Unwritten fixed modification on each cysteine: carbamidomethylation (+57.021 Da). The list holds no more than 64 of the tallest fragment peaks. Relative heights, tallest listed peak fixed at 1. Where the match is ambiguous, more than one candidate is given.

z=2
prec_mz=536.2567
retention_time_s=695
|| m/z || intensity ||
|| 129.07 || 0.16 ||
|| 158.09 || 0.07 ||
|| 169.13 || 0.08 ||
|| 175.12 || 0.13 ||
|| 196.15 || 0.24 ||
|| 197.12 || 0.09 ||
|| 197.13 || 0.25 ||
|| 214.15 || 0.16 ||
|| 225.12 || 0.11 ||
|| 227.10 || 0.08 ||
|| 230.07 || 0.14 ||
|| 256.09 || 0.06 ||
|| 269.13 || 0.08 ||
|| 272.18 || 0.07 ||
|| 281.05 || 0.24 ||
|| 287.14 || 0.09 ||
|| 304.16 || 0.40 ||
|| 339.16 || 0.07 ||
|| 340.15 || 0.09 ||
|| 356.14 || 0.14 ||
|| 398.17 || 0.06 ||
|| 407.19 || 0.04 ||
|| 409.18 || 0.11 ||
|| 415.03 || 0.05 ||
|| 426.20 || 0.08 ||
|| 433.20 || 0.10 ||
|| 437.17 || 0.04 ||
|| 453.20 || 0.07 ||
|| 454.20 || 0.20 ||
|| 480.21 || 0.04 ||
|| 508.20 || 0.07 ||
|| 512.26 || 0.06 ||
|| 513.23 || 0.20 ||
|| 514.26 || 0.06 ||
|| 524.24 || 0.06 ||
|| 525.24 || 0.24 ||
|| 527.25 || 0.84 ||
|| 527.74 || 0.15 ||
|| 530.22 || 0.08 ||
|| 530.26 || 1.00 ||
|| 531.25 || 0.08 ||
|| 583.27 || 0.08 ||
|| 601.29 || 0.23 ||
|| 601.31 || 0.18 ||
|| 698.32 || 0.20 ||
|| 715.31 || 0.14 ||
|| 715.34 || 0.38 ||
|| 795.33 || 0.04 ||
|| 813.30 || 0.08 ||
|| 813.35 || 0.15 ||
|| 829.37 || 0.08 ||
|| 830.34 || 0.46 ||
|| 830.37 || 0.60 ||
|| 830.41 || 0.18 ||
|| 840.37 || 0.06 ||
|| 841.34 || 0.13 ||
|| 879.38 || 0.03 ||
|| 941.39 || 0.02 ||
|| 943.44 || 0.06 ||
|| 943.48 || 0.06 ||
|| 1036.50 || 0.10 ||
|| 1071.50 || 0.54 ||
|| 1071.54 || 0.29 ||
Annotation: 175.12 y1 +R | 304.16 y2 +E | 433.20 y3 +E | 530.26 y4 +P | 601.29 y5 +A | 715.34 y6 +N | 830.37 y7 +D | 943.44 y8 +I | 158.09 y1-NH3 | 287.14 y2-NH3 | 512.26 y4-H2O | 513.23 y4-NH3 | 583.27 y5-H2O | 698.32 y6-NH3 | 813.35 y7-NH3 | 407.19 y7-NH3²⁺ | 225.12 b2-NH3 | 339.16 b3-H2O | 340.15 b3-NH3 | 453.20 b4-H2O | 454.20 b4-NH3 | 524.24 b5-H2O | 525.24 b5-NH3 | 879.38 b8-H2O | 214.15 a2 | 527.25 precursor-H2O²⁺ | 527.74 precursor-NH3²⁺ | 1071.50 precursor | 227.10 PE internal | 230.07 DN internal | 356.14 PEE internal | 398.17 DNAP internal
What it could be:
1. QIDNAPEER (confidence 99%)
Theoretical neutral mass: 1070.4993 Da
Share of listed intensity explained: 65%
Bond coverage: 8 of 8
Observed mass: 1070.499 Da
Specificity: one end was not made by the enzyme

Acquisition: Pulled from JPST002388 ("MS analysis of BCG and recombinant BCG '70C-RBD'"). The protease used was trypsin. Instrument of acquisition: TripleTOF 5600.